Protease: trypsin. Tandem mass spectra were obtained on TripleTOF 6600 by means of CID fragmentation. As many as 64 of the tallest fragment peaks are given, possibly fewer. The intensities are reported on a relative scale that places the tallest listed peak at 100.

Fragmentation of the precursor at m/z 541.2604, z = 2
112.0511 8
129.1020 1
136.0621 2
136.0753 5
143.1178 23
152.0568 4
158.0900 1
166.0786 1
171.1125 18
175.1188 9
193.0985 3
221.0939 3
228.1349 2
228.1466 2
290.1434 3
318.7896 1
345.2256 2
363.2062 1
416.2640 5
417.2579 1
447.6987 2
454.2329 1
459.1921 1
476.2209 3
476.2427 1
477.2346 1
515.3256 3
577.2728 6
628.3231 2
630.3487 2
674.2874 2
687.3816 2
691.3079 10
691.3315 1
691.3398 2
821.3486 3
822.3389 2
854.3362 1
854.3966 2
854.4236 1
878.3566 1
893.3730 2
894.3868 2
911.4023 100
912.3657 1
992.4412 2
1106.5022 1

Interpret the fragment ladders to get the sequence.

The 2+ precursor at m/z 541.2604 corresponds to a neutral mass of 1080.506 Da.

y series, read from the C-terminus, starting from water plus a proton (19.018):
y1 175.1188: +156.1010 = R
y2 290.1434: +115.0246 = D
y3 476.2209: +186.0775 = W
y4 577.2728: +101.0519 = T
y5 691.3079: +114.0351 = N
y7 911.4023: +220.0944 = maybe G + Y; order not shown
Interval from the last y ion to the full peptide (MH+): 170.11 = maybe A + V, or G + L/I; order not shown

The b series goes from the N-terminus, and its starting value is a proton (1.007):
b2 171.1125: +170.1052 = maybe A + V, or G + L/I; order not shown
b3 228.1349: +57.0224 = G

Joining the ladders at b 228.1349 and y 691.3079: 163.08 = Y

These steps get as far as (170.1052 Da)GYNTWDR, leaving the gaps open.

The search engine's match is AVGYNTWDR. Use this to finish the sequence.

170.1052 = AV (calculated 170.106)
Its calculated mass is 1080.499 Da, and the precursor gives 1080.506.

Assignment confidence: 0.99
Marked peaks:
- y1 +R, 175.1188
- y2 +D, 290.1434
- y3 +W, 476.2209
- y4 +T, 577.2728
- y5 +N, 691.3079
- y6 +Y, 854.3966
- y7 +G, 911.4023
- b2 +AV, 171.1125
- b3 +G, 228.1349
- y1-NH3, 158.0900
- y3-NH3, 459.1921
- y5-NH3, 674.2874
- y7-H2O, 893.3730
- y7-NH3, 894.3868
- y7-NH3++, 447.6987
- y8-H2O, 992.4412
- a2, 143.1178
- int GY-CO, 193.0985
- int GY, 221.0939
- imm Y, 136.0753